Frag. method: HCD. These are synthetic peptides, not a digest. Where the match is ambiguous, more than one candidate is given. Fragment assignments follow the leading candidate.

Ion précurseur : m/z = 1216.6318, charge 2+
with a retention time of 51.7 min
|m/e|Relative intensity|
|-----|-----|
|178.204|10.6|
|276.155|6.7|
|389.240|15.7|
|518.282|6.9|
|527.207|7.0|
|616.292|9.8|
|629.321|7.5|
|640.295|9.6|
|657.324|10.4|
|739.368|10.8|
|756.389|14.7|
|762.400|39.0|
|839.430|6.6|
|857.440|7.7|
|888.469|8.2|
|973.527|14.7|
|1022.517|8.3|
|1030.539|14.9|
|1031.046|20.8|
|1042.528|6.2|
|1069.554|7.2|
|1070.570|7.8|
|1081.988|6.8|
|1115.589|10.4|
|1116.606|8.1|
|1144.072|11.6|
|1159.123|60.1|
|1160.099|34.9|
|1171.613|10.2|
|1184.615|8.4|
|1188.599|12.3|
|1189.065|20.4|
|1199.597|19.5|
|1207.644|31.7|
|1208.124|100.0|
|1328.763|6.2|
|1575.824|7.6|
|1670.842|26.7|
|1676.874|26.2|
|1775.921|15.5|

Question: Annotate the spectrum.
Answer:
- 276.16: y2
- 389.24: y3
- 518.28: y4
- 762.40: y6
- 1328.76: y11
- 1575.82: y13
- 1676.87: y14
- 1775.92: y15
- 888.47: y15++
- 973.53: y17++
- 1030.54: y18++
- 1115.59: y20++
- 1159.12: y21++
- 657.32: b7
- 756.39: b8
- 857.44: b9
- 1670.84: b16
- 1022.52: b19++
- 527.21: b6-NH3
- 640.30: b7-NH3
- 739.37: b8-NH3
- 839.43: b9-H2O
- 1207.64: prec-H2O++
- 1208.12: prec-NH3++
- 1031.05: y18++ iso1

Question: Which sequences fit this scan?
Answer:
1. DSGLNGLVTC[Carbamidomethyl]SIPRSLPFELEK (confidence 99%)

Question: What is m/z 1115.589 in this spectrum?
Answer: The peak at m/z 1115.589 is assigned to y20++, which represents the last 20 residues (GLNGLVTCSIPRSLPFELEK), charge 2+.

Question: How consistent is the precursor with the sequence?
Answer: The m/z calculates to 1216.6281, so the error is +3.0 ppm.

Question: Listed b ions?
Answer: b7, b8, b9, b16 and b19.